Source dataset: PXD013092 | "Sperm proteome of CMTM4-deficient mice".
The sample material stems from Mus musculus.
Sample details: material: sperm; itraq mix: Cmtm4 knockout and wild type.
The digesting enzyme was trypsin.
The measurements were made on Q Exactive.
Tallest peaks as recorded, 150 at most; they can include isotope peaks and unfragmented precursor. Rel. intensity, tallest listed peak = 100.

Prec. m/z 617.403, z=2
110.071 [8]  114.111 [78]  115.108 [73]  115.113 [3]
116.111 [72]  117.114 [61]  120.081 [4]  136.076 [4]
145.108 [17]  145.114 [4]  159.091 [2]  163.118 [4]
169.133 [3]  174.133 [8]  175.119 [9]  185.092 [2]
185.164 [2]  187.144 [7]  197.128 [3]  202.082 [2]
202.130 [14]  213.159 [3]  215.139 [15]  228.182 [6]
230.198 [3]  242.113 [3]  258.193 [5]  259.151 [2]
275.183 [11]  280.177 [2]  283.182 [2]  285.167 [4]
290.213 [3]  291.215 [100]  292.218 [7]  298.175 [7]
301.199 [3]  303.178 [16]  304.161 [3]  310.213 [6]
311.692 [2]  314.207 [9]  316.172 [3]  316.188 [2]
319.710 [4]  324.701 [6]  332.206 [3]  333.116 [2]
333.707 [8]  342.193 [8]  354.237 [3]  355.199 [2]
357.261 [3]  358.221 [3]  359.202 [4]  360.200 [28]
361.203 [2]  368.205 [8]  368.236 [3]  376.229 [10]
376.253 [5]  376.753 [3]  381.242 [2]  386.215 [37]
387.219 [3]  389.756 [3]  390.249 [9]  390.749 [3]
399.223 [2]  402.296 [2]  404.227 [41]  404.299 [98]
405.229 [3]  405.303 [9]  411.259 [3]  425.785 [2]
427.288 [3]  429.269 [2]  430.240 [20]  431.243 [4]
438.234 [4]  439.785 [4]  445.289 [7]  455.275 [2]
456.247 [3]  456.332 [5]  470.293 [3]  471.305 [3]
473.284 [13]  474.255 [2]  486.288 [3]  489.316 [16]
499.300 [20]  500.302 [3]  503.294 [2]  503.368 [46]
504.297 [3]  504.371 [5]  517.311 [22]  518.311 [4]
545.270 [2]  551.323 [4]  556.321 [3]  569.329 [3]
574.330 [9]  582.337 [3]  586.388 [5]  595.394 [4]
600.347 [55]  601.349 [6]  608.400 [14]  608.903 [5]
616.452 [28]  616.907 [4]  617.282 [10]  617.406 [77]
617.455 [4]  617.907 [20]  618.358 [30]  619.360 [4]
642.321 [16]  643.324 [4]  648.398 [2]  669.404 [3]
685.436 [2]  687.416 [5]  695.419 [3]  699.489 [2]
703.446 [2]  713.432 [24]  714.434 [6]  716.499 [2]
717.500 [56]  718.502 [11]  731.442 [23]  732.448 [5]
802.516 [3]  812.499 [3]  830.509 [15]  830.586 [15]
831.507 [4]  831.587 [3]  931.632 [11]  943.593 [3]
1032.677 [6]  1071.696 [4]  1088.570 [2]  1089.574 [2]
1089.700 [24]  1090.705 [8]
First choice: [iTRAQ4plex]-GTTITLVLK[iTRAQ4plex]
Probability correct: 0.99
Modifications: an iTRAQ 4-plex tag on the N-terminus and an iTRAQ 4-plex tag on K9; Bond coverage: 7 of 8; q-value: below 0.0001; Protein match: Endoplasmin (Hsp90b1, P08113); Protein positions: 244-252; Taxon: Mus musculus
Peaks accounted for:
291.215  y(1) +K[iTRAQ4plex]
404.299  y(2) +L
503.368  y(3) +V
717.500  y(5) +TL
830.586  y(6) +I
931.632  y(7) +T
1032.677  y(8) +T
202.130  b(1) +[iTRAQ4plex]-G
303.178  b(2) +T
404.227  b(3) +T
517.311  b(4) +I
731.442  b(6) +TL
830.509  b(7) +V
943.593  b(8) +L
699.489  y(5)-H2O
285.167  b(2)-H2O
386.215  b(3)-H2O
499.300  b(4)-H2O
600.347  b(5)-H2O
713.432  b(6)-H2O
812.499  b(7)-H2O
174.133  a(1)
275.183  a(2)
376.229  a(3)
489.316  a(4)
703.446  a(6)
802.516  a(7)
608.400  precursor-H2O²⁺
617.406  precursor²⁺
185.164  int. LV-CO
187.144  int. TI-CO
197.128  int. TI-H2O
213.159  int. LV
215.139  int. TI
298.175  int. TTI-H2O
314.207  int. TLV
316.188  int. TTI
429.269  int. TITL
145.108  tag ion
114.111  tag reporter
115.108  tag reporter
115.113  tag reporter
116.111  tag reporter
117.114  tag reporter
292.218  y(1)+i
387.219  b(3)-H2O+i
405.229  b(3)+i
405.303  y(2)+i
500.302  b(4)-H2O+i
504.371  y(3)+i
518.311  b(4)+i
601.349  b(5)-H2O+i
608.903  precursor-H2O²⁺+i
617.907  precursor²⁺+i
714.434  b(6)-H2O+i
718.502  y(5)+i
732.448  b(6)+i
831.507  b(7)+i
831.587  y(6)+i